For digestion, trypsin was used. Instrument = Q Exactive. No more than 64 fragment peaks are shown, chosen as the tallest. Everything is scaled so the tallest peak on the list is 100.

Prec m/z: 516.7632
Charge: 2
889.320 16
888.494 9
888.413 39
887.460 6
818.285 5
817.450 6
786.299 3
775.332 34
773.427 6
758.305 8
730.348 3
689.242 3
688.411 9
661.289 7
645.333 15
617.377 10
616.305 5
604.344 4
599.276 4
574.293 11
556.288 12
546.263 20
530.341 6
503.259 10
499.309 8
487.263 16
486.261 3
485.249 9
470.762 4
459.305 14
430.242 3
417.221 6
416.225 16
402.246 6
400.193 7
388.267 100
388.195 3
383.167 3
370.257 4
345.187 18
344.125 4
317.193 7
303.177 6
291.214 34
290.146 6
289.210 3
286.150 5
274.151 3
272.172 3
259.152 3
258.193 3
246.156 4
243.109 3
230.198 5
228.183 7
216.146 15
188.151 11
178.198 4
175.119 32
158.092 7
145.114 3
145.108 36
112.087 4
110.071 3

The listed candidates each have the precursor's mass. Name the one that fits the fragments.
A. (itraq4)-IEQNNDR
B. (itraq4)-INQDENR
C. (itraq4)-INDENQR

(itraq4)-INDENQR (C).

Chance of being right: 0.99
Explained peaks: 112.09 is immonium R-17, 145.11 is cleaved tag, 158.09 is y1-17, 175.12 is y1, 230.20 is a1, 258.19 is b1, 286.15 is y2-17, 303.18 is y2, 400.19 is y3-17, 417.22 is y3, 487.26 is b3, 546.26 is y4, 599.28 is b4-17, 616.31 is b4, 661.29 is y5, 730.35 is b5, 758.31 is y6-17, 775.33 is y6